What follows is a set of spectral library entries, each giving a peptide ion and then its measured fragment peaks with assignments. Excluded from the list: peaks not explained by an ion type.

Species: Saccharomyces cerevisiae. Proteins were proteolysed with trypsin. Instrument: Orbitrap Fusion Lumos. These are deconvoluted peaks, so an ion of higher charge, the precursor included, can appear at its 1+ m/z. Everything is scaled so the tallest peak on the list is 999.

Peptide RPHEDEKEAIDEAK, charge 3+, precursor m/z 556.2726
Mz 200.139 Int 41 [y2-H2O+]
Mz 201.087 Int 40 [int(EA)]
Mz 218.150 Int 404 [y2+]
Mz 235.119 Int 29 [int(PH)]
Mz 240.134 Int 118 [int(EK-H2O)]
Mz 254.161 Int 432 [b2+]
Mz 258.145 Int 41 [int(EK)]
Mz 316.114 Int 36 [int(DEA)]
Mz 318.149 Int 78 [b5++]
Mz 329.183 Int 133 [y3-H2O+]
Mz 347.193 Int 136 [y3+]
Mz 373.211 Int 60 [b3-H2O+]
Mz 382.135 Int 29 [int(HED)]
Mz 382.670 Int 82 [b6++]
Mz 391.220 Int 47 [b3+]
Mz 429.198 Int 44 [int(EAID)]
Mz 437.714 Int 53 [b7-H2O++]
Mz 462.220 Int 201 [y4+]
Mz 520.264 Int 76 [b4+]
Mz 575.304 Int 230 [y5+]
Mz 617.279 Int 44 [b5-H2O+]
Mz 618.261 Int 52 [b5-NH3+]
Mz 635.291 Int 999 [b5+]
Mz 646.342 Int 492 [y6+]
Mz 736.337 Int 82 [a6+]
Mz 746.856 Int 40 [y13-H2O++]
Mz 757.374 Int 151 [y7-H2O+]
Mz 760.855 Int 85 [b13++]
Mz 764.333 Int 418 [b6+]
Mz 775.384 Int 662 [y7+]
Mz 892.430 Int 324 [b7+]
Mz 903.481 Int 168 [y8+]
Mz 1003.461 Int 179 [b8-H2O+]
Mz 1014.512 Int 347 [y9-H2O+]
Mz 1021.471 Int 331 [b8+]
Mz 1032.524 Int 250 [y9+]
Mz 1092.510 Int 261 [b9+]
Mz 1320.621 Int 130 [b11+]
Mz 1413.649 Int 188 [y12+]
Mz 1449.663 Int 241 [b12+]
Reliability: 0.99

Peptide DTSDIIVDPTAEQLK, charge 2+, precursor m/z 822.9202
Mz 189.087 Int 98 [a2+]
Mz 199.071 Int 63 [b2-H2O+]
Mz 201.123 Int 62 [int(DI-CO)]
Mz 203.066 Int 39 [int(SD)]
Mz 217.082 Int 219 [b2+]
Mz 229.118 Int 60 [int(DI)]
Mz 260.197 Int 34 [y2+]
Mz 270.145 Int 41 [int(PTA)]
Mz 286.103 Int 113 [b3-H2O+]
Mz 304.114 Int 75 [b3+]
Mz 316.150 Int 98 [int(SDI)]
Mz 329.146 Int 35 [int(AEQ)]
Mz 370.245 Int 32 [y3-H2O+]
Mz 371.230 Int 44 [y3-NH3+]
Mz 388.256 Int 77 [y3+]
Mz 399.187 Int 46 [int(PTAE)]
Mz 401.131 Int 161 [b4-H2O+]
Mz 419.141 Int 567 [b4+]
Mz 504.230 Int 134 [a5+]
Mz 514.214 Int 139 [b5-H2O+]
Mz 517.300 Int 57 [y4+]
Mz 527.247 Int 50 [int(PTAEQ)]
Mz 532.226 Int 306 [b5+]
Mz 588.335 Int 80 [y5+]
Mz 627.298 Int 38 [b6-H2O+]
Mz 640.329 Int 64 [int(PTAEQL)]
Mz 645.309 Int 100 [b6+]
Mz 768.426 Int 33 [y7-H2O+]
Mz 786.436 Int 999 [y7+]
Mz 901.464 Int 461 [y8+]
Mz 1000.532 Int 685 [y9+]
Mz 1113.616 Int 760 [y10+]
Mz 1226.698 Int 102 [y11+]
Mz 1428.756 Int 36 [y13+]
Reliability: 0.99

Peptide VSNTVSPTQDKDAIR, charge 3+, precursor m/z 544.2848
Mz 187.108 Int 93 [b2+]
Mz 188.103 Int 24 [int(NT-CO)]
Mz 198.087 Int 28 [int(NT-H2O)]
Mz 201.123 Int 21 [int(TV)]
Mz 202.082 Int 37 [int(SN)]
Mz 216.098 Int 56 [int(NT)]
Mz 244.092 Int 16 [int(QD)]
Mz 283.140 Int 27 [b3-H2O+]
Mz 285.120 Int 51 [int(SNT-H2O)]
Mz 297.156 Int 22 [int(NTV-H2O)]
Mz 303.130 Int 46 [int(SNT)]
Mz 315.167 Int 17 [int(NTV)]
Mz 359.241 Int 58 [y3+]
Mz 384.189 Int 56 [b4-H2O+]
Mz 402.200 Int 40 [b4+]
Mz 473.752 Int 41 [y8++]
Mz 474.263 Int 35 [y4+]
Mz 513.275 Int 23 [y9-H2O++]
Mz 556.789 Int 47 [y10-H2O++]
Mz 557.282 Int 29 [y10-NH3++]
Mz 602.363 Int 72 [y5+]
Mz 606.325 Int 34 [y11-H2O++]
Mz 713.869 Int 28 [y13-H2O++]
Mz 717.391 Int 97 [y6+]
Mz 828.419 Int 24 [y7-NH3+]
Mz 845.450 Int 56 [y7+]
Mz 946.495 Int 88 [y8+]
Mz 1043.550 Int 778 [y9+]
Mz 1112.573 Int 19 [y10-H2O+]
Mz 1130.582 Int 999 [y10+]
Mz 1229.651 Int 282 [y11+]
Mz 1312.687 Int 49 [y12-H2O+]
Mz 1330.699 Int 126 [y12+]
Mz 1426.720 Int 49 [y13-H2O+]
Mz 1427.721 Int 83 [y13-NH3+]
Mz 1444.743 Int 129 [y13+]
Mz 1513.750 Int 144 [y14-H2O+]
Mz 1531.775 Int 266 [y14+]
Reliability: 0.99

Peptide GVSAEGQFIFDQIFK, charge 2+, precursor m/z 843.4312
Mz 186.087 Int 53 [int(GQ)]
Mz 201.087 Int 73 [int(AE)]
Mz 226.118 Int 258 [b3-H2O+]
Mz 242.149 Int 70 [int(QI)]
Mz 244.092 Int 64 [int(DQ)]
Mz 244.129 Int 183 [b3+]
Mz 261.159 Int 58 [int(FI)]
Mz 288.119 Int 119 [int(SAE)]
Mz 294.181 Int 247 [y2+]
Mz 297.119 Int 73 [int(EGQ-H2O)]
Mz 297.155 Int 197 [b4-H2O+]
Mz 315.129 Int 59 [int(EGQ)]
Mz 315.166 Int 81 [b4+]
Mz 345.140 Int 78 [int(SAEG)]
Mz 357.175 Int 77 [int(DQI)]
Mz 391.161 Int 133 [int(FDQ)]
Mz 407.265 Int 97 [y3+]
Mz 426.197 Int 69 [b5-H2O+]
Mz 504.245 Int 88 [int(IFDQ)]
Mz 517.312 Int 44 [y4-H2O+]
Mz 518.298 Int 64 [y4-NH3+]
Mz 535.324 Int 193 [y4+]
Mz 611.280 Int 66 [b7-H2O+]
Mz 629.290 Int 45 [b7+]
Mz 650.351 Int 227 [y5+]
Mz 797.420 Int 681 [y6+]
Mz 910.504 Int 496 [y7+]
Mz 1057.573 Int 822 [y8+]
Mz 1168.600 Int 93 [y9-NH3+]
Mz 1185.631 Int 136 [y9+]
Mz 1225.622 Int 96 [y10-NH3+]
Mz 1242.654 Int 999 [y10+]
Mz 1353.680 Int 90 [y11-H2O+]
Mz 1371.697 Int 404 [y11+]
Mz 1442.734 Int 141 [y12+]
Mz 1529.769 Int 147 [y13+]
Reliability: 0.99

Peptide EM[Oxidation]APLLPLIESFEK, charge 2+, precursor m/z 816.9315
Mz 213.087 Int 149 [b2-CH4SO+]
Mz 259.075 Int 201 [b2-H2O+]
Mz 277.085 Int 125 [b2+]
Mz 324.228 Int 89 [int(PLL)]
Mz 330.112 Int 135 [b3-H2O+]
Mz 348.123 Int 83 [b3+]
Mz 427.165 Int 121 [b4-H2O+]
Mz 493.193 Int 181 [int(ESFE)]
Mz 540.249 Int 94 [b5-H2O+]
Mz 639.301 Int 73 [y5+]
Mz 752.383 Int 74 [y6+]
Mz 962.521 Int 999 [y8+]
Mz 1075.604 Int 226 [y9+]
Mz 1188.691 Int 87 [y10+]
Mz 1285.742 Int 480 [y11+]
Mz 1356.780 Int 128 [y12+]
Reliability: 0.99